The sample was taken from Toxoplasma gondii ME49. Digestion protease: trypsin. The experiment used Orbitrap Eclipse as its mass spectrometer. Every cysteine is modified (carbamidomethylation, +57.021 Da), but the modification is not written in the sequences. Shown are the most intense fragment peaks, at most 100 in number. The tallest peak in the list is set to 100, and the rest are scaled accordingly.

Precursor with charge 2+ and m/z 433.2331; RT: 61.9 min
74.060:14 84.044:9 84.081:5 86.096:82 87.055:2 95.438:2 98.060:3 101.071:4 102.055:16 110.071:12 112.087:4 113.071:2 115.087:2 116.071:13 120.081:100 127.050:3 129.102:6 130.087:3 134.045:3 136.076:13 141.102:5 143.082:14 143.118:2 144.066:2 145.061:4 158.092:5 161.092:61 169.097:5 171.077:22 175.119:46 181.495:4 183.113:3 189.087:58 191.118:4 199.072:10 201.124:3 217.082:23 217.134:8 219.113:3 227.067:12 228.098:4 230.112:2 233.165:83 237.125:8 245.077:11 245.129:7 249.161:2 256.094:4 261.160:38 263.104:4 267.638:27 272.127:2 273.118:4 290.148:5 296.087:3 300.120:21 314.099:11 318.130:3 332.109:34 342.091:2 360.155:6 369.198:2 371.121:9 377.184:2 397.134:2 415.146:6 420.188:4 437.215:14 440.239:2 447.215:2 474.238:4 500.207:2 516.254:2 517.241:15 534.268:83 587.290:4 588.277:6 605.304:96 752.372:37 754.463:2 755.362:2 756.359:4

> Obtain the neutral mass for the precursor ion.
Evaluating 2 × (m/z − 1.00728) gives 864.452 Da.

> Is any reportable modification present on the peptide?
Modifications to report: none.

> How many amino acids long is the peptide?
A total of 7 residues.

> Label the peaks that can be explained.
86.096: Imm-L/I; 112.087: Imm-R-17; 120.081: Imm-F; 141.102: int(AP-28); 158.092: y(1)-17; 169.097: int(AP); 175.119: y(1); 191.118: int(FA-28); 217.134: int(PF-28); 219.113: int(FA); 233.165: a(2); 245.129: int(PF); 261.160: b(2); 263.104: int(FD); 267.638: y(4)^2; 273.118: y(2)-17; 290.148: y(2); 360.155: int(PFD); 420.188: y(3)-17; 437.215: y(3); 516.254: y(4)-18; 517.241: y(4)-17; 534.268: y(4); 587.290: y(5)-18; 588.277: y(5)-17; 605.304: y(5); 752.372: y(6)

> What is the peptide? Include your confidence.
1) LFAPFDR, probability 0.99

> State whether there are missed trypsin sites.
Count: 0.